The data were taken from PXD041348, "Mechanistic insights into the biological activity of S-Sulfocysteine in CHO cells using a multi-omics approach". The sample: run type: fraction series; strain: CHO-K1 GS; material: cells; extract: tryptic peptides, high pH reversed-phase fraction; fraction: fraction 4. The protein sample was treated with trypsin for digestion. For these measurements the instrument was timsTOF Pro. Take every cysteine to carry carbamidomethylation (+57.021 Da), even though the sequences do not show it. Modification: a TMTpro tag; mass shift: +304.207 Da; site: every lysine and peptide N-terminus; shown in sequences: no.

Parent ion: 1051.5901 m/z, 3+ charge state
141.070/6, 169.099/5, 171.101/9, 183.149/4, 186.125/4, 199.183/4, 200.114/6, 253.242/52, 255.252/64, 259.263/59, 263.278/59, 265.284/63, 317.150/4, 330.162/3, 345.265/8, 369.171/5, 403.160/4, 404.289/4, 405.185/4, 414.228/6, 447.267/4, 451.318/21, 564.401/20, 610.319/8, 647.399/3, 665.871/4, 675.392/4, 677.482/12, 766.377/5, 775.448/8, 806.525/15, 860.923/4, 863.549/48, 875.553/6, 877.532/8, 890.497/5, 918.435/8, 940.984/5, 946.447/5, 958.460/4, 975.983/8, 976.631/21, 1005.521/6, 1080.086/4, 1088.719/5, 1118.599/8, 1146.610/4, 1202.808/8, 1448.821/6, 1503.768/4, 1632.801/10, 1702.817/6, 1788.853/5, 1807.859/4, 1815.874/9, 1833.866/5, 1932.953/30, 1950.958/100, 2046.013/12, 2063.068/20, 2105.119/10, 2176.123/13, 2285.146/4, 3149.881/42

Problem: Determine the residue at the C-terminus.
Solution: K, lysine.

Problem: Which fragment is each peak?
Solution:
1950.958,b17
863.549,y5
1932.953,b17-H2O
976.631,y6
451.318,y1
564.401,y2
806.525,y4
677.482,y3
2046.013,b18-H2O
1632.801,b14-H2O
1118.599,b8
775.448,b5
1202.808,y8
1005.521,b7
1833.866,b16-H2O
890.497,b6
404.289,b1
330.162,int DIT
647.399,b4

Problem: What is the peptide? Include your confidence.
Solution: VATAQDDITGDGTTSNVLIIGELLK
Conf.: high

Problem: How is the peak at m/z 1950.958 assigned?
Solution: The m/z 1950.958 peak is b17, meaning the first 17 residues (VATAQDDITGDGTTSNV), charge 1+.

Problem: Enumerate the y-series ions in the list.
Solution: y1, y2, y3, y4, y5, y6 and y8.

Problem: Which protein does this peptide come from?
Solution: T-complex protein 1 subunit zeta (Cct6a, G3I2M1), residues 80 to 104; number of other genes with the same peptide: 1.